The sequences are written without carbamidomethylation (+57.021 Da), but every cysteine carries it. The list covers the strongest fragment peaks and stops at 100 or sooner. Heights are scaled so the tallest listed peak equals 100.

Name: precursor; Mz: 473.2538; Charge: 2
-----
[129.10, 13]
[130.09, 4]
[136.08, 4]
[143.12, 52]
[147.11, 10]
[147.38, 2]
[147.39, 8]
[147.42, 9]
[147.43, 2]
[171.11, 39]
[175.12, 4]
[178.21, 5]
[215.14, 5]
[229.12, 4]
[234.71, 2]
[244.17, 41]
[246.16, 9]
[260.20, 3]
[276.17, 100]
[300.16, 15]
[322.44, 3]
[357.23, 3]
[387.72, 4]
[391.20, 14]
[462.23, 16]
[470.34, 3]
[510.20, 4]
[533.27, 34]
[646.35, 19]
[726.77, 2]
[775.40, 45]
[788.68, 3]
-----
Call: AVELAAN[+0.9840]TR
Estimated probability: 99%
PTMs: deamidation on N7
Explained intensity: 71%
Cleavages seen: 7 of 8
Order not fixed by the main ion series: A1-V2
Peak identities: 175.12 y1 | 276.17 y2 | 391.20 y3 | 462.23 y4 | 533.27 y5 | 646.35 y6 | 775.40 y7 | 171.11 b2 | 300.16 b3 | 143.12 a2 | 229.12 internal VE

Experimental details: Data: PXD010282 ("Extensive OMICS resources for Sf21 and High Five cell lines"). Species listed for the study: Spodoptera frugiperda and Trichoplusia ni. Cleaved with trypsin. Where isotope peaks gave a fragment's charge, it was converted to its singly charged m/z.